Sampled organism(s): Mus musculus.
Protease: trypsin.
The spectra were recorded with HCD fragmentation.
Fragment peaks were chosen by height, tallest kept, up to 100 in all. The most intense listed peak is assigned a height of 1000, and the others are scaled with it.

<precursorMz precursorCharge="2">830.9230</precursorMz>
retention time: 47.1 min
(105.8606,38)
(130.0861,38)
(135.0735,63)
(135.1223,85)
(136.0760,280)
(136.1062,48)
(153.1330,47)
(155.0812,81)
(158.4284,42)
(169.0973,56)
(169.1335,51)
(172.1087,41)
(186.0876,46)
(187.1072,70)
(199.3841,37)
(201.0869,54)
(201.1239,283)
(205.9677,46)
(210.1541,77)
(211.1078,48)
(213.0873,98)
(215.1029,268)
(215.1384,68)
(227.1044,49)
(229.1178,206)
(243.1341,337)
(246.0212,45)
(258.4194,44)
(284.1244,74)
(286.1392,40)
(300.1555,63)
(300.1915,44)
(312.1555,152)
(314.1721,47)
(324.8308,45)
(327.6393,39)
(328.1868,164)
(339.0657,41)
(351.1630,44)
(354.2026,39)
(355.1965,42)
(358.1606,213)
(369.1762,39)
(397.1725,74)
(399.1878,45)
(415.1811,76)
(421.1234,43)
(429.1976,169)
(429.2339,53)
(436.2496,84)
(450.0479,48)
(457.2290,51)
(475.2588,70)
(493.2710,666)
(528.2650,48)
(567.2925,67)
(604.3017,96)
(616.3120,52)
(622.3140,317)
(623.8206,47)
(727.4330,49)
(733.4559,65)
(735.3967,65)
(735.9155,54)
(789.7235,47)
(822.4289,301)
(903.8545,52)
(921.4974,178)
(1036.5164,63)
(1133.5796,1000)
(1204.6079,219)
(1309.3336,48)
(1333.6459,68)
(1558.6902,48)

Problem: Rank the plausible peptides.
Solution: VDIEAPDVSIEGPEGK(+6.02) 0.99

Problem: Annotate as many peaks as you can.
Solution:
  135.1223 y1-H2O
  136.1062 y1-NH3
  153.1330 y1
  155.0812 internal-GP
  169.0973 internal-AP
  187.1072 a2
  201.0869 internal-EA
  201.1239 internal-SI
  210.1541 y2
  213.0873 internal-PD
  215.1029 b2
  215.1384 internal-IE-CO
  227.1044 internal-PE
  229.1178 internal-DI
  243.1341 internal-IE
  284.1244 internal-APD
  300.1555 internal-IEG
  300.1915 a3
  312.1555 internal-PDV
  314.1721 internal-IEA
  328.1868 b3
  358.1606 internal-DIE
  399.1878 internal-PDVS
  429.1976 internal-DIEA
  429.2339 a4
  436.2496 y4
  457.2290 b4
  475.2588 y5-H2O
  493.2710 y5
  528.2650 b5
  567.2925 y11(2+)
  604.3017 y6-H2O
  622.3140 y6
  735.3967 y7
  822.4289 y8
  921.4974 y9
  1036.5164 y10
  1133.5796 y11
  1204.6079 y12
  1333.6459 y13

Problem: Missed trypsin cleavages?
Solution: None present.

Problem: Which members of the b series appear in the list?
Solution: b2, b3, b4 and b5.